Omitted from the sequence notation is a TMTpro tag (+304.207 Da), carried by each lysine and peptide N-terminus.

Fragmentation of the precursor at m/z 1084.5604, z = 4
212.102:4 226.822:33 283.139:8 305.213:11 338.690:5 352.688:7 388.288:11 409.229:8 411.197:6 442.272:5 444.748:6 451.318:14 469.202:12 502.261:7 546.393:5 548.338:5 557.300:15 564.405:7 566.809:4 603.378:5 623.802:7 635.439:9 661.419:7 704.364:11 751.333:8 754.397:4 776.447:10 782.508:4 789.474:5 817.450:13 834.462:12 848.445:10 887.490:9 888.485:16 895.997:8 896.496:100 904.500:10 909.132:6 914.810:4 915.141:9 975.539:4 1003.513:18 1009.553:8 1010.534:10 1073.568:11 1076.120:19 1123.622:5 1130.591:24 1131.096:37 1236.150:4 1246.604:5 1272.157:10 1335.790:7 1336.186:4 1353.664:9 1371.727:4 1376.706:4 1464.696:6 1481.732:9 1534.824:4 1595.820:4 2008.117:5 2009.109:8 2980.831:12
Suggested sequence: HDFIAN[Deamidated]GGELKPQENPNAQAIQDDLKDIDSE (0.99)
Modified residues: deamidation on N6; Molecular formula: C169[13C]21H299N43[15N]6O65; Theoretical neutral mass: 4334.2124 Da; Share of listed intensity explained: 61%; Order not shown by the fragments: G7-E9, L10-K11, P12-E14, P16-N17, A18-I21, K26-E31
Assignments:
1010.53: y(6)
1123.62: y(7)
1353.66: y(9)
1481.73: y(10)
442.27: b(1)
557.30: b(2)
704.36: b(3)
352.69: b(3)++
817.45: b(4)
409.23: b(4)++
888.49: b(5)
444.75: b(5)++
1003.51: b(6)
502.26: b(6)++
1246.60: b(9)
623.80: b(9)++
896.50: b(11)++
1073.57: b(14)++
1130.59: b(15)++
1236.15: b(17)++
1464.70: y(10)-NH3
887.49: b(11)-H2O++
212.10: int(NP)
283.14: int(PNA)
411.20: int(PNAQ)
469.20: int(PQEN)
546.39: int(LK)
548.34: int(KD)
661.42: int(DLK)
776.45: int(DDLK)
305.21: whole tag
1131.10: b(15)++ isotope

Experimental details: Protease used: trypsin. Instrument of acquisition: Orbitrap Fusion Lumos.